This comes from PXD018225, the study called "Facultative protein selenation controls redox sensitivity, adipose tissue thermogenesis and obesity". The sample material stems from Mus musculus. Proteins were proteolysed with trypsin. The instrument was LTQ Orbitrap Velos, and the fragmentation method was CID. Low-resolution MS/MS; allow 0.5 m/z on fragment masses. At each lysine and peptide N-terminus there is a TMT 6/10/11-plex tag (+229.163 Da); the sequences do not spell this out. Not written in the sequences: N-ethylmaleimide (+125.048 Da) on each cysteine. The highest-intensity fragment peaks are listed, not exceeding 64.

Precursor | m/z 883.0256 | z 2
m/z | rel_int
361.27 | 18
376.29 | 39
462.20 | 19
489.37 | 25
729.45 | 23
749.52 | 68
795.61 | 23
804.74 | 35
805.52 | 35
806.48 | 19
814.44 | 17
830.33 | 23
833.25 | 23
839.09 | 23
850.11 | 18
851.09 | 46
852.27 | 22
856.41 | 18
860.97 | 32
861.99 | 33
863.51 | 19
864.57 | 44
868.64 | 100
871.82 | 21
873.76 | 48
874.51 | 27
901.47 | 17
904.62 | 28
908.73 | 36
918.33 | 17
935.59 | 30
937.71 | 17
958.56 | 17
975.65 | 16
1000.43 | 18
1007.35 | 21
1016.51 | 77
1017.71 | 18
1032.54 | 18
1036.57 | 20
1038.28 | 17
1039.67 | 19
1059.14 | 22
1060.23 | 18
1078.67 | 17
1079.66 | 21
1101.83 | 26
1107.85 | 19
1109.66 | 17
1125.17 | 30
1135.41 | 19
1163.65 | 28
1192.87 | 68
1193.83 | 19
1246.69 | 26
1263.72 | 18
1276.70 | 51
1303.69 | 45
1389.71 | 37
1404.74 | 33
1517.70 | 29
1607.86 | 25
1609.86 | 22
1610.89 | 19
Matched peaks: 361.27 b1, 376.29 y1, 462.20 b2, 489.37 y2, 729.45 b5, 749.52 y4, 830.33 b6, 864.57 y5, 873.76 prec-H2O^2, 901.47 b7, 935.59 y6, 1016.51 b8, 1017.71 b8 13C, 1036.57 y7, 1163.65 b9, 1246.69 y9, 1276.70 b10, 1303.69 y10, 1389.71 b11, 1404.74 y11
ID: MTGPLTADFIIK, 99%
PTMs: only the fixed ones | Formula: C76[13C]8H139N15[15N]2O21S | Monoisotopic mass: 1764.0261 Da | Precursor mass error: +6.0 ppm | Matched intensity: 38% | Backbone bonds with an ion: 10 of 11 | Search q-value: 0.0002 | Protein match: ADAMTS-like protein 1 (Adamtsl1, Q8BLI0)